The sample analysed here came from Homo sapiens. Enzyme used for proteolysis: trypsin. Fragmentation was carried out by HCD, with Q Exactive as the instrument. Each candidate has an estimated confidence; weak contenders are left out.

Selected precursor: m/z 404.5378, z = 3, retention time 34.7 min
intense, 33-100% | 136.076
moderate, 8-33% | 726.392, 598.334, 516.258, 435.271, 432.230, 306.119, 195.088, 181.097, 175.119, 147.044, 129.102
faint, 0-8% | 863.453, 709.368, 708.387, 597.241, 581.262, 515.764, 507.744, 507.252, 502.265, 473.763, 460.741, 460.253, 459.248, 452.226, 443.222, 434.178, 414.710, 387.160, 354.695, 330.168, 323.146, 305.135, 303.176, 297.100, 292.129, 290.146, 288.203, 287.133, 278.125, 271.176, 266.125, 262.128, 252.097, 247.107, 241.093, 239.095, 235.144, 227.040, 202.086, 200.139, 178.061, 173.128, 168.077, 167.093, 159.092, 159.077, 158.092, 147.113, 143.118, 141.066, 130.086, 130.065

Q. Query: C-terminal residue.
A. Residue: arginine (R).

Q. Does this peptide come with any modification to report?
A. No modifications to list.

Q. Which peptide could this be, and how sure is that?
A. YQGHQYFLR
Chance of being right: 0.99

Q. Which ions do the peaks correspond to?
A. imm Y at 136.076; y1-NH3 at 158.092; internal-GH-CO at 167.093; y1 at 175.119; internal-GH at 195.088; internal-HQ at 266.125; y2-NH3 at 271.176; y2 at 288.203; b2 at 292.129; internal-QGH at 323.146; y6^2 at 432.230; y3 at 435.271; y7-NH3^2 at 452.226; y7^2 at 460.741; y8-NH3^2 at 516.258; b5-NH3 at 597.241; y4 at 598.334; y5-NH3 at 709.368; y5 at 726.392; y6 at 863.453

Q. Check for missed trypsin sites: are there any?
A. The peptide contains none.